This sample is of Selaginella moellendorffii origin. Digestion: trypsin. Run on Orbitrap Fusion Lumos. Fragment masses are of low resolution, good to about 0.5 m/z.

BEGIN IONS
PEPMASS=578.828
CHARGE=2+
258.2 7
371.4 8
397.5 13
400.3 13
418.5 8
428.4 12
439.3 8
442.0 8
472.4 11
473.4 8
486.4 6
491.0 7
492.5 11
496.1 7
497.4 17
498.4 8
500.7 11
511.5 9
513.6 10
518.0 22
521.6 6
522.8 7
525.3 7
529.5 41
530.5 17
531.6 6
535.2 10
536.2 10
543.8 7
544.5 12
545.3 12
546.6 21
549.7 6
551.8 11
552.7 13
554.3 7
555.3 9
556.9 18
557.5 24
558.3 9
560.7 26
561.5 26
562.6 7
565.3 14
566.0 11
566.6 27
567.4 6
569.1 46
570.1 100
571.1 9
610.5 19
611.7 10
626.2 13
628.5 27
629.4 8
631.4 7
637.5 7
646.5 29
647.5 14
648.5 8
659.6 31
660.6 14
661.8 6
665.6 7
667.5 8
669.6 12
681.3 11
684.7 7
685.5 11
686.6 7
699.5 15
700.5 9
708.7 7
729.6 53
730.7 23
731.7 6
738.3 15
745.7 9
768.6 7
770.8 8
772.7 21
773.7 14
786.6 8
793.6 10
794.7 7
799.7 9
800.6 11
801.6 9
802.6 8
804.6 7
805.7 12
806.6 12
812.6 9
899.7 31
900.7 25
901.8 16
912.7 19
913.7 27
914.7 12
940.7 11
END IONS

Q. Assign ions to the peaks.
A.
- y3, 371.4
- y4, 472.4
- y5, 529.5
- y7, 729.6
- y9, 899.7
- b2, 258.2
- b4, 428.4
- b7, 685.5
- b8, 786.6
- b7-H2O, 667.5
- b8-H2O, 768.6
- b5-H2O or y5-H2O, 511.5
- b6-H2O or y6-H2O, 610.5
- b6 or y6, 628.5
- prec-H2O++, 570.1
- y5 isotope, 530.5
- y7 isotope, 730.7

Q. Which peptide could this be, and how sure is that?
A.
- AWGITVGTPVR | 99%

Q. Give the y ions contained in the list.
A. y3, y4, y5, y7 and y9.